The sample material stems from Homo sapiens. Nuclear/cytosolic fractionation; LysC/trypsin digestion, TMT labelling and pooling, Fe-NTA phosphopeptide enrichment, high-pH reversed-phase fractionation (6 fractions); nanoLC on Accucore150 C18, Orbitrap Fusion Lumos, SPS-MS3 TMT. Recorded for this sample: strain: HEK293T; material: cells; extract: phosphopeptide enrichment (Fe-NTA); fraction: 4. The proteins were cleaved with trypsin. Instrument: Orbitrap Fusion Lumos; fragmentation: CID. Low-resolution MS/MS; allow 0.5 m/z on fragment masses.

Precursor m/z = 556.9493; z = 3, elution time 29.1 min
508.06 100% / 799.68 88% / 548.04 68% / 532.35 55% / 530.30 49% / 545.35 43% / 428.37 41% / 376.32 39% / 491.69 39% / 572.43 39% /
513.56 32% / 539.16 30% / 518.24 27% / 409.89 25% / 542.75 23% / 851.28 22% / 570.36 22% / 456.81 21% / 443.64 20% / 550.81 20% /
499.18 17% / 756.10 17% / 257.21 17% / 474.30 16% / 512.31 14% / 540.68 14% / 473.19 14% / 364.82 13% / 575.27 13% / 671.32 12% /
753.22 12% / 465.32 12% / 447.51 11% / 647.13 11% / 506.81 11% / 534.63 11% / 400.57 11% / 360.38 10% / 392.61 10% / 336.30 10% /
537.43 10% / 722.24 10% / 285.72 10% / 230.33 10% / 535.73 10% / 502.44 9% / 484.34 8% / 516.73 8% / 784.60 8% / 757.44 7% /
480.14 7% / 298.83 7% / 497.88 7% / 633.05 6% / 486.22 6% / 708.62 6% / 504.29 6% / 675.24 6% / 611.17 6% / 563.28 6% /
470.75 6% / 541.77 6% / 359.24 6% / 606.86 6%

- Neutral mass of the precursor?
  The calculation (m/z − 1.00728) × 3 returns 1667.826 Da.

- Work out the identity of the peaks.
  428.37 [b2-98], 376.32 [y1], 572.43 [y8^2], 513.56 [y2], 409.89 [y5^2], 851.28 [b5], 570.36 [y3], 257.21 [y2^2], 474.30 [y6^2], 671.32 [y4], 336.30 [y4^2], 722.24 [b4], 285.72 [y3^2], 606.86 [y9-98^2]

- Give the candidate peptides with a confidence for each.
  [TMT6plex]-ES[Phospho]PVEFTGHK[TMT6plex]
Match confidence: firm

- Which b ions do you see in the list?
  b4 and b5.

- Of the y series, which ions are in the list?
  y1, y2, y3, y4, y5, y6 and y8.

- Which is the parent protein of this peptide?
  Polynucleotide 5'-hydroxyl-kinase NOL9 (NOL9, Q5SY16), residues 486 to 495.

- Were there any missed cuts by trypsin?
  Zero missed sites.